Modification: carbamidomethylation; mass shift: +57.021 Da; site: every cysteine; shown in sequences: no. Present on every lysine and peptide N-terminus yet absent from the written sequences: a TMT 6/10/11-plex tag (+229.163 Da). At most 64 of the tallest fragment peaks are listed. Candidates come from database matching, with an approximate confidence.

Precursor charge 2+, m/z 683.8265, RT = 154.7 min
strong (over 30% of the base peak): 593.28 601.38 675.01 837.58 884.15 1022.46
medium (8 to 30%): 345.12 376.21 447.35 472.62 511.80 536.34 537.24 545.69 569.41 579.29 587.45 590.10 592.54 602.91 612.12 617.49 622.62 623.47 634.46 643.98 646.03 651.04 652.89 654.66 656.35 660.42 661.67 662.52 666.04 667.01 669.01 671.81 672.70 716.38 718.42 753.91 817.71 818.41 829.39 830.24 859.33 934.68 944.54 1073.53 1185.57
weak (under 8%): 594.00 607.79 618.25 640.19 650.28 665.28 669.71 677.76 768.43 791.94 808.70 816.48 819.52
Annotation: 1022.46 -> y8, 511.80 -> y8^2+, 345.12 -> b1 +D, 579.29 -> b3 +SF, 716.38 -> b4 +H, 829.39 -> b5 +L, 944.54 -> b6 +D, 1073.53 -> b7 +E, 601.38 -> b8^2+ +Q, 675.01 -> p-H2O^2+, 830.24 -> b5 isotope
Best match: DSFHLDEQF
Probability correct: 99%
Other contenders: none close
PTMs: only the fixed ones
Formula: C59[13C]4H88N13[15N]O20
Calculated mass: 1365.6404 Da
Explained intensity: 30%
Bond coverage: 7 of 8
Source protein: Serpin family F member 2 (Serpinf2, A0A8I6AQI7)

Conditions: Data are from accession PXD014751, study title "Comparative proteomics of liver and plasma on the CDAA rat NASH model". Taxon: Rattus norvegicus. Experimental condition: strain: Han Wistar (RjHan:WI); time: 12 weeks on diet; diet: CDAA and CSAA animals mixed in one TMT plex. Proteolysis: trypsin. Note that the data were acquired on Orbitrap Fusion Lumos with CID fragmentation. Low-resolution MS/MS; allow 0.5 m/z on fragment masses.